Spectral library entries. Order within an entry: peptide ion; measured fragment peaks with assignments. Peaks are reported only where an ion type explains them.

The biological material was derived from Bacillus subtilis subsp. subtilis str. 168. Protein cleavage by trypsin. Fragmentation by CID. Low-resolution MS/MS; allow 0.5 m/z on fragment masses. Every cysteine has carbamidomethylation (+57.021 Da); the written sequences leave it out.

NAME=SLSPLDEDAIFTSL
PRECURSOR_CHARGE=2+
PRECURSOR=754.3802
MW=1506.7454
  Mz: 1041.60; y: 100; annotation: b10
  Mz: 1042.58; y: 53; annotation: b10 iso1
  Mz: 467.41; y: 32; annotation: y4
  Mz: 928.36; y: 22; annotation: b9
  Mz: 1188.65; y: 19; annotation: b11
  Mz: 742.25; y: 19; annotation: b7
  Mz: 1220.84; y: 17; annotation: y11
  Mz: 1023.44; y: 16; annotation: b10-H2O
  Mz: 1189.69; y: 15; annotation: b11 iso1
  Mz: 1010.45; y: 14; annotation: y9
  Mz: 1221.76; y: 13; annotation: y11 iso1
  Mz: 1289.74; y: 12; annotation: b12
  Mz: 910.41; y: 11; annotation: b9-H2O
  Mz: 320.20; y: 11; annotation: y3
  Mz: 580.42; y: 11; annotation: y5
ID confidence: high

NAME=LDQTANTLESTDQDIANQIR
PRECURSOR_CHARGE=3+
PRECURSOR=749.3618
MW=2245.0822
  Mz: 1036.74; y: 100; annotation: b19 2+
  Mz: 601.41; y: 64; annotation: y5
  Mz: 530.36; y: 40; annotation: y4
  Mz: 980.23; y: 35; annotation: b18 2+
  Mz: 986.54; y: 33; annotation: b9
  Mz: 714.56; y: 29; annotation: y6
  Mz: 630.81; y: 26; annotation: y11 2+
  Mz: 829.61; y: 25; annotation: y7
  Mz: 695.48; y: 18; annotation: y12 2+
  Mz: 823.64; y: 16; annotation: b15 2+
  Mz: 857.52; y: 14; annotation: b8
  Mz: 802.67; y: 14; annotation: y14 2+
  Mz: 643.38; y: 12; annotation: b6
ID confidence: high

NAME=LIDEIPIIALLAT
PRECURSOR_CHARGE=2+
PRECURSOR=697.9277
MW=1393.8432
  Mz: 584.44; y: 100; annotation: b5
  Mz: 811.66; y: 89; annotation: y8
  Mz: 471.33; y: 37; annotation: b4
  Mz: 907.76; y: 33; annotation: b8
  Mz: 585.44; y: 30; annotation: b5 iso1
  Mz: 812.69; y: 27; annotation: y8 iso1
  Mz: 681.56; y: 24; annotation: b6
  Mz: 556.52; y: 18; annotation: a5
  Mz: 978.70; y: 15; annotation: b9
  Mz: 583.56; y: 14; annotation: y6-H2O
  Mz: 566.40; y: 13; annotation: b5-H2O
  Mz: 1204.82; y: 13; annotation: b11
  Mz: 924.82; y: 10; annotation: y9
  Mz: 906.76; y: 10; annotation: y9-H2O
  Mz: 663.55; y: 10; annotation: b6-H2O
ID confidence: high

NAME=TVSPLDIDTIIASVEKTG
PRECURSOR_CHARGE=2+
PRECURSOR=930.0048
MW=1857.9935
  Mz: 829.98; y: 100; annotation: y16 2+
  Mz: 786.49; y: 93; annotation: y15 2+
  Mz: 1133.80; y: 27; annotation: y11
  Mz: 804.50; y: 26; annotation: y8
  Mz: 620.46; y: 20; annotation: y6
  Mz: 1658.99; y: 18; annotation: y16
  Mz: 691.42; y: 18; annotation: y7
  Mz: 1571.95; y: 16; annotation: y15
  Mz: 1361.90; y: 13; annotation: y13
  Mz: 1150.73; y: 13; annotation: b11-H2O
  Mz: 1246.89; y: 13; annotation: y12
  Mz: 1018.81; y: 12; annotation: y10
  Mz: 1055.65; y: 10; annotation: b10
  Mz: 917.78; y: 10; annotation: y9
  Mz: 1037.74; y: 9; annotation: b10-H2O
ID confidence: high